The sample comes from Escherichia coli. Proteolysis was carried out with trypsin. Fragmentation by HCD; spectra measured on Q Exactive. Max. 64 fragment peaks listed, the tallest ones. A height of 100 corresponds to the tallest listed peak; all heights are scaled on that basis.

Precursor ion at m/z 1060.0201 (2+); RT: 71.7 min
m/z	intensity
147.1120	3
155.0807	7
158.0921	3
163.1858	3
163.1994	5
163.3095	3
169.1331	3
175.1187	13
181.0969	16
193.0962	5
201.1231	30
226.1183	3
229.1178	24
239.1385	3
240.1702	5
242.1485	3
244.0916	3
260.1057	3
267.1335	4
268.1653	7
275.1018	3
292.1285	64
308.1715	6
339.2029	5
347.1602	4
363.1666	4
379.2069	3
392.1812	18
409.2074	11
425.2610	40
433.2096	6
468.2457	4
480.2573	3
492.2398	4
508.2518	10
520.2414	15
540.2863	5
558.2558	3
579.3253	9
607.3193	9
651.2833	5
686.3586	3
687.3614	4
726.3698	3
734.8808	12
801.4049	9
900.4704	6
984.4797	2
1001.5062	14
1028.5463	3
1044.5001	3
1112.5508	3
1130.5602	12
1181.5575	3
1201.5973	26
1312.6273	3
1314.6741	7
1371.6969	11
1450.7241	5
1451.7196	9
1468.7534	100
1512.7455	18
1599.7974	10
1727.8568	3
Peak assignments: y1 +R 175.1187, y3 +HI 425.2610, y4 +D 540.2863, y5 +F 687.3614, y6 +N 801.4049, y7 +V 900.4704, y8 +T 1001.5062, y9 +E 1130.5602, y10 +A 1201.5973, y11 +I 1314.6741, y12 +G 1371.6969, y12²⁺ 686.3586, y13 +P 1468.7534, y13²⁺ 734.8808, y14 +M 1599.7974, y15 +Q 1727.8568, b2 +DI 229.1178, b3 +Y 392.1812, b4 +Q 520.2414, b5 +M 651.2833, y1-NH3 158.0921, y8-NH3 984.4797, y9-H2O 1112.5508, y13-NH3 1451.7196, y13-NH3²⁺ 726.3698, a2 201.1231, int. PG 155.0807, int. GIA 242.1485, int. QM 260.1057, int. PGI 268.1653, int. YQ 292.1285, int. PGIA 339.2029, int. PGIAE 468.2457
Sequence: DIYQMPGIAETVNFDHIR
Probability: 99%
Runners-up: -
Modified residues: none | Elemental formula: C94H143N25O29S | Calculated monoisotopic mass: 2118.0204 Da | Precursor mass error: +2.5 ppm | Cleavages seen: 15 of 17 | Taxon: Escherichia coli